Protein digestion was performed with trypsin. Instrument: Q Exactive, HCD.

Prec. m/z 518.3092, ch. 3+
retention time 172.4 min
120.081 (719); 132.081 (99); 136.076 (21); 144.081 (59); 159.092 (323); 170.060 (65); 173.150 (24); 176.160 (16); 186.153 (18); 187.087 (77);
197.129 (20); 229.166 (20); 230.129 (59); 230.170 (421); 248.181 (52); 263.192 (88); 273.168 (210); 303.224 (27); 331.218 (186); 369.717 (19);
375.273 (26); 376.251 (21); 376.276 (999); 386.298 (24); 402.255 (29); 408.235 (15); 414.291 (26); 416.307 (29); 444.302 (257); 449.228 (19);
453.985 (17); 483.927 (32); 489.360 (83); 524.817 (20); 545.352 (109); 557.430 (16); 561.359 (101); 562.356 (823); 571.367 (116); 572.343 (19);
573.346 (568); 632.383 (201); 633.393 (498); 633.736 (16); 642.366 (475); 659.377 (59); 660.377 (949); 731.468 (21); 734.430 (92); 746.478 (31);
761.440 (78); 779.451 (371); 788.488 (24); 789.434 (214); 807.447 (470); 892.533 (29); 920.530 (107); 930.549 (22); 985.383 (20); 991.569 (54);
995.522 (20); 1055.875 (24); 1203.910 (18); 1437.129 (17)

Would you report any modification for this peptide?
Yes - a TMT 6/10/11-plex tag on the N-terminus and a TMT 6/10/11-plex tag on K9.

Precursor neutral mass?
Using (m/z − 1.00728) × 3, the mass is 1551.906 Da.

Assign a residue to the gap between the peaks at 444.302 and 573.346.
Gap of 129.044 observed, consistent with residue mass 129.043 for glutamate (E).

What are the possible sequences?
(tmt)-TLESFLAWK(tmt) (0.99)

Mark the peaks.
120.081 [imm(F)], 159.092 [imm(W)], 230.170 [whole tag], 273.168 [y2-NH3 2+], 303.224 [a1], 331.218 [b1], 376.276 [y1], 416.307 [a2], 444.302 [b2], 545.352 [a3], 562.356 [y2], 573.346 [b3], 632.383 [a4], 633.393 [y3], 642.366 [b4-H2O], 660.377 [b4], 746.478 [y4], 779.451 [a5], 789.434 [b5-H2O], 807.447 [b5], 892.533 [a6], 920.530 [b6], 991.569 [b7]

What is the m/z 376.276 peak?
At m/z 376.276 the ion is y1, which denotes the last residue (K), charge 1+.